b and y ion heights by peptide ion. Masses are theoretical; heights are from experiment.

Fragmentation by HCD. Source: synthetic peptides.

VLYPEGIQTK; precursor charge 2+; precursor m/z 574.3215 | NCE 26
[147.113,1] = y1, [213.160,44] = b2, [248.160,1] = y2, [376.223,11] = b3, [386.714,31] = y7^2, [468.245,53] = y8^2,
[546.325,6] = y5, [675.367,6] = y6, [772.424,100] = b7, [935.483,41] = y8, [1048.567,4] = y9

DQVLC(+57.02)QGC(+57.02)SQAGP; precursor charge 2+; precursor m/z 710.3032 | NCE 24
[116.071,65] = y1, [173.092,100] = y2, [244.093,44] = b2, [244.129,22] = y3, [343.161,65] = b3, [456.245,29] = b4,
[616.276,16] = b5, [676.272,23] = y7, [744.334,21] = b6, [804.331,15] = y8, [961.387,11] = b8, [964.361,28] = y9,
[1176.477,20] = b10, [1247.514,26] = b11

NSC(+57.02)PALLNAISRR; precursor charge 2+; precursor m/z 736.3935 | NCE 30
[175.119,58] = y1, [202.082,16] = b2, [362.113,63] = b3, [530.203,10] = b5, [555.841,100] = y10^2, [635.856,49] = y11^2,
[643.287,8] = b6, [679.372,34] = y12^2, [716.416,18] = y6, [756.371,9] = b7, [829.500,16] = y7, [1110.674,41] = y10,
[1297.668,29] = b12

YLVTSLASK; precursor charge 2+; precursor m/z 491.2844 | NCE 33
[147.113,14] = y1, [234.145,17] = y2, [277.155,43] = b2, [305.182,21] = y3, [376.223,1] = b3, [418.266,8] = y4,
[505.298,18] = y5, [606.346,53] = y6, [705.414,100] = y7, [818.498,18] = y8

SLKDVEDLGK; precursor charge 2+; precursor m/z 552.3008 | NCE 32
[147.113,20] = y1, [201.123,18] = b2, [204.134,41] = y2, [317.218,53] = y3, [329.218,3] = b3, [432.245,15] = y4,
[444.245,24] = b4, [452.243,95] = y8^2, [508.785,13] = y9^2, [543.314,13] = b5, [561.288,18] = y5, [660.356,31] = y6,
[672.356,6] = b6, [775.383,100] = y7, [787.383,17] = b7, [900.467,4] = b8, [903.478,65] = y8, [957.489,2] = b9